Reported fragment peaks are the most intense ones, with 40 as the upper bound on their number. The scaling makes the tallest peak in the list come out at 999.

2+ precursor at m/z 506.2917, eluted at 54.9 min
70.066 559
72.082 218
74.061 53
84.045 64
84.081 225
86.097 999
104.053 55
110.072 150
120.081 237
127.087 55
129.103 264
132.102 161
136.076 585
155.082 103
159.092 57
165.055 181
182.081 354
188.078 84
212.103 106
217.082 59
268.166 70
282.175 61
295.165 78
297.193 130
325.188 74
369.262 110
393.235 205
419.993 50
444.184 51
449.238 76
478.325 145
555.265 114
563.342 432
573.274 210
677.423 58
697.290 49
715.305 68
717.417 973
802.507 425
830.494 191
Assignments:
| m/z | ion |
|---|---|
| 182.081 | y1 +Y |
| 295.165 | y2 +L |
| 449.238 | y4 +PG |
| 393.235 | b3 +RVH |
| 563.342 | b5 +LG |
| 282.175 | b5++ |
| 717.417 | b7 +PG |
| 830.494 | b8 +L |
| 802.507 | a8 |
| 127.087 | internal GP-CO |
| 155.082 | internal GP |
| 212.103 | internal GPG |
| 268.166 | internal LGP |
| 325.188 | internal LGPG |
| 70.066 | immonium P |
| 72.082 | immonium V |
| 86.097 | immonium L/I |
| 110.072 | immonium H |
| 136.076 | immonium Y |
Possible peptides: {"RVHLGPGLY": "firm, 98%"}
Calculated mass: 1010.5661 Da | Error: +2.7 ppm | Share of listed intensity explained: 70% | Protein's organism: Homo sapiens | Order not shown by the fragments: R1-H3, L4-G5, P6-G7

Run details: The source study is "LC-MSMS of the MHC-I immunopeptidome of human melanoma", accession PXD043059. Sampled organism(s): Homo sapiens. Sample details: extract: MHC class I immunoprecipitated peptides. Enzyme: none (no digestion step). Tandem mass spectra were obtained on orbitrap.